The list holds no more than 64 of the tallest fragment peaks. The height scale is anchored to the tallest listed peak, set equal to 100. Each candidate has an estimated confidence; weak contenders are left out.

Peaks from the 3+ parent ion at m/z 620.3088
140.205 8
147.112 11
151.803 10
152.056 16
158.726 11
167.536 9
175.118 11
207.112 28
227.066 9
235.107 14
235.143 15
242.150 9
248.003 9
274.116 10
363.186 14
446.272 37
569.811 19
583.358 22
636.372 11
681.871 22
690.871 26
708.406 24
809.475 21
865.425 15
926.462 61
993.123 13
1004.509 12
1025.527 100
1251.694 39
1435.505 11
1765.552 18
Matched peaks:
175.118 y1
207.112 int. SF-CO
227.066 b2-H2O
235.107 int. SF
569.811 y9++
681.871 y11-H2O++
690.871 y11++
865.425 y14++
926.462 y7
1025.527 y8
1251.694 y10
Call: EDSFELIVC(cam)H(cam)ANVIR - likely

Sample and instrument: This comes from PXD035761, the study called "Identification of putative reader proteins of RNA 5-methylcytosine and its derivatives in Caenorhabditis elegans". The sample was taken from Caenorhabditis elegans. Recorded for this sample: material: whole worm lysate, RNA bait pulldown; time: gravid adult; medium: NGM plates with E. coli HB101. Proteolysis was carried out with trypsin. Instrument: Q Exactive. Note that fragments of known charge are reported as if singly charged.